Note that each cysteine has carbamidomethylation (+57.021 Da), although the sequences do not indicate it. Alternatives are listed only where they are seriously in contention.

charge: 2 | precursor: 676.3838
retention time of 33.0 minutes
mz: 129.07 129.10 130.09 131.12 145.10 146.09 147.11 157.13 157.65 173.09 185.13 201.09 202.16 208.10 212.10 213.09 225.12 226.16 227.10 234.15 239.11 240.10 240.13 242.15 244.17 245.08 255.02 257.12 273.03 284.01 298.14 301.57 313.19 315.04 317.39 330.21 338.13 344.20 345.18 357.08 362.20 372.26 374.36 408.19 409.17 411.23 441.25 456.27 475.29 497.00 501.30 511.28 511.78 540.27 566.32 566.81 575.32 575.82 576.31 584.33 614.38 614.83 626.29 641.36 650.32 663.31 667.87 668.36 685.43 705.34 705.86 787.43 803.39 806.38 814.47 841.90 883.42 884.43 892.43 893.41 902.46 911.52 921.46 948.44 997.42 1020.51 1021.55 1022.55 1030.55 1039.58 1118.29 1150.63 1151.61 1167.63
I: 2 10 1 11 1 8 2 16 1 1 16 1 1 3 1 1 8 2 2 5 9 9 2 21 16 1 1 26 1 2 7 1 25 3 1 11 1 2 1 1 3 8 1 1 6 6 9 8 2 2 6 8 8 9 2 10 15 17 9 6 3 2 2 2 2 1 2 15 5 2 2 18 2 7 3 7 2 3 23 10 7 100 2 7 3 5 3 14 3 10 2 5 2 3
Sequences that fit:
  ALQQPEAIEKPK (almost certain)
Modified residues: none; Calculated mass: 1350.7507 Da; Precursor mass error: +1.7 ppm; Share of listed intensity explained: 61%; Organism: Homo sapiens; Measured neutral mass: 1350.753 Da
Matched peaks:
911.52,y8
257.12,QQ internal
313.19,b3
242.15,LQ internal
575.82,y10-H2O^2+i
185.13,b2
157.13,a2
244.17,y2
575.32,y10-H2O^2
668.36,PEAIEK internal
1022.55,y9-NH3
129.10,y1-H2O
1039.58,y9
441.25,b4
372.26,y3
511.78,y9-NH3^2
456.27,y8^2
511.28,y9-H2O^2
298.14,PEA internal
411.23,PEAI internal
501.30,y4
584.33,y10^2
685.43,y6
814.47,y7
1167.63,y10
614.38,y5
227.10,PE internal
667.87,p-NH3^2
147.11,y1
650.32,b6-NH3
226.16,y2-H2O
130.09,y1-NH3
173.09,EA-CO internal
201.09,EA internal

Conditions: Origin (species): Homo sapiens. For these spectra the fragmentation method was HCD.